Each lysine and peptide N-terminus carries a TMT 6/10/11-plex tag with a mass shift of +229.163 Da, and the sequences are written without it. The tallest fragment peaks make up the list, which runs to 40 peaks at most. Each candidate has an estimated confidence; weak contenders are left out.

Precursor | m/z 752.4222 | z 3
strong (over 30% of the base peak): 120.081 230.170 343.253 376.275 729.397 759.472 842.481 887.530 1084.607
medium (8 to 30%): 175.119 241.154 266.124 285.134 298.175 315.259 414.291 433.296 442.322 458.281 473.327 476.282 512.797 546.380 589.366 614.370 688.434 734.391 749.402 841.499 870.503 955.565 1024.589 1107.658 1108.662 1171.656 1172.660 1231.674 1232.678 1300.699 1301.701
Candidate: LVGDDLLEFHQAVLSTLR
Est. probability: 0.99
Mods: only the fixed ones | Monoisotopic mass: 2254.2524 Da | Intensity explained: 80% | Backbone bonds with an ion: 14 of 17 | Observed mass: 2254.245 Da
Peak assignments:
y1+	175.119
y4+	476.282
y5+	589.366
y6+	688.434
y7+	759.472
y8+	887.530
y9+	1024.589
y9++	512.797
y10+	1171.656
y11+	1300.699
b1+	343.253
b2+	442.322
b4+	614.370
b5+	729.397
b6+	842.481
b7+	955.565
b8+	1084.607
b9+	1231.674
y8-NH3+	870.503
a1+	315.259
int HQ	266.124
int FH	285.134
Imm-F	120.081
tag ion	230.170
y10+ M+1	1172.660
b9+ M+1	1232.678
y11+ M+1	1301.701

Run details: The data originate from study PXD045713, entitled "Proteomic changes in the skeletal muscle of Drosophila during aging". Derived from Drosophila melanogaster. Sample details: run type: fraction series; strain: w1118; material: thorax (skeletal muscle), male; mixed conditions: age 1 week and 8 weeks; fraction: 6. Digestion protease: trypsin. Instrument: Orbitrap Fusion, HCD.